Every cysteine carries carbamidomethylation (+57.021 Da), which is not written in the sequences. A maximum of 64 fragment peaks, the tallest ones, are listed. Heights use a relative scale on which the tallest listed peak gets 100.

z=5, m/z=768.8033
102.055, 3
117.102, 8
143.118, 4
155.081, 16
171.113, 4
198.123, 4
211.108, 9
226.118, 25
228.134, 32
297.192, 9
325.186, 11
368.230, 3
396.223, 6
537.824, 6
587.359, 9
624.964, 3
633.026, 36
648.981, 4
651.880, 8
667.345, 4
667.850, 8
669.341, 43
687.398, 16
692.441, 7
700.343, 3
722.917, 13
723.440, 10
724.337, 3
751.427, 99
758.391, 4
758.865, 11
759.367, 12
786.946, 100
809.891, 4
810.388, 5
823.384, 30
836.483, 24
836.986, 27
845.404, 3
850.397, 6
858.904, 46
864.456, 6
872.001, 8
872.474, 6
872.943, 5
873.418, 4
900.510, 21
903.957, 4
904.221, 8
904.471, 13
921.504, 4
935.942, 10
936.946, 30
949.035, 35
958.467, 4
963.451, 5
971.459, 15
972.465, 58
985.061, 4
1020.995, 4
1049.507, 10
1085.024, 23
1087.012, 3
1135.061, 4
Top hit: VQPPGPVKEMAHGSQEAEAPGAVAGAAEVPREPPILPR, probability 90%
Elemental formula: C168H271N49O52S | Calculated monoisotopic mass: 3838.9788 Da | Precursor mass error: +0.3 ppm | Explained intensity: 69% | Species: Homo sapiens
Ions assigned:
102.055, 3 <Imm-E>
117.102, 8 <?>
143.118, 4 <int. AV-CO>
155.081, 16 <int. PG>
171.113, 4 <int. AV>
198.123, 4 <int. QP-CO>
211.108, 9 <b2-NH3>
226.118, 25 <int. QP>
228.134, 32 <b2>
297.192, 9 <a3>
325.186, 11 <b3>
368.230, 3 <y3-NH3>
396.223, 6 <int. PGAVA>
537.824, 6 <y9++>
587.359, 9 <y10++>
624.964, 3 <b18+++>
633.026, 36 <y19+++>
648.981, 4 <?>
651.880, 8 <y11++>
667.345, 4 <?>
667.850, 8 <?>
669.341, 43 <?>
687.398, 16 <y12++>
692.441, 7 <y6>
700.343, 3 <?>
722.917, 13 <y13++>
723.440, 10 <?>
724.337, 3 <?>
751.427, 99 <y14++>
758.391, 4 <?>
758.865, 11 <?>
759.367, 12 <?>
786.946, 100 <y15++>
809.891, 4 <?>
810.388, 5 <?>
823.384, 30 <?>
836.483, 24 <y16++>
836.986, 27 <y16++ 13C>
845.404, 3 <?>
850.397, 6 <?>
858.904, 46 <?>
864.456, 6 <?>
872.001, 8 <y17++>
872.474, 6 <?>
872.943, 5 <?>
873.418, 4 <?>
900.510, 21 <y18++>
903.957, 4 <?>
904.221, 8 <?>
904.471, 13 <?>
921.504, 4 <?>
935.942, 10 <?>
936.946, 30 <b18++>
949.035, 35 <y19++>
958.467, 4 <?>
963.451, 5 <?>
971.459, 15 <?>
972.465, 58 <b19++>
985.061, 4 <?>
1020.995, 4 <b20++>
1049.507, 10 <b21++>
1085.024, 23 <b22++>
1087.012, 3 <?>
1135.061, 4 <?>

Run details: Sample from Homo sapiens. Recorded for this sample: extract: whole proteome; method: triplex SILAC (light/medium/heavy), basic reversed-phase fractionation, Q Exactive; silac mix: light lenalidomide 1 uM, medium lenalidomide 10 uM, heavy DMSO; fraction: 04. The digest was prepared with trypsin. Peptide fragmentation: HCD.